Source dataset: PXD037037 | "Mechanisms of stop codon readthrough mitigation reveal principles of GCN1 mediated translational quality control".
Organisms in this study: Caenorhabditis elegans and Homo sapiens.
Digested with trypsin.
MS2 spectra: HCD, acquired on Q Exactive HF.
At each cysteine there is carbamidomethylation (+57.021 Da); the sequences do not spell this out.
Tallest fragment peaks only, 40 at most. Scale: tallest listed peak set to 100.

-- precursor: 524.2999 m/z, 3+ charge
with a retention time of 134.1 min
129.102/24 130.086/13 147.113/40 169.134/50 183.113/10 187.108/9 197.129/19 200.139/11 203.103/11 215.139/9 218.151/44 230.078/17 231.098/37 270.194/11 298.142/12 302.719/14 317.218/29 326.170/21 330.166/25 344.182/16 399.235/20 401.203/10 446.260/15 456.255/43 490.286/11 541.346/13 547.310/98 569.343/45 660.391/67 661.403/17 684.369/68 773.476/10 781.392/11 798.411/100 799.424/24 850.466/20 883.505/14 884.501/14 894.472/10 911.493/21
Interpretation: RIEGLDNLITEVAK
ID confidence: 99%
Mods: none
Chemical formula: C68H119N19O23
Theoretical neutral mass: 1569.8726 Da
Mass error: +3.3 ppm
Intensity explained: 84%
Bonds covered: 12 of 13
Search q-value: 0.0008
Source protein: Protein F37C4.5 (F37C4.5, O44400)
Protein positions: 117-130
Species: Caenorhabditis elegans
Measured neutral mass: 1569.878 Da
Order not fixed by the main ion series: R1-I2
What each peak is:
y1-18: 129.102
y1-17: 130.086
y1: 147.113
IT-18 internal: 197.129
y2-18: 200.139
TE-28 internal: 203.103
IT internal: 215.139
y2: 218.151
DN internal: 230.078
TE internal: 231.098
b2: 270.194
y3: 317.218
ITE-18 internal: 326.170
TEV internal: 330.166
ITE internal: 344.182
b3: 399.235
TEVA internal: 401.203
y4: 446.260
b4: 456.255
a5: 541.346
y5: 547.310
b5: 569.343
y6: 660.391
b6: 684.369
y7: 773.476
b7-17: 781.392
b7: 798.411
a8: 883.505
a8 M+1: 884.501
b8-17: 894.472
b8: 911.493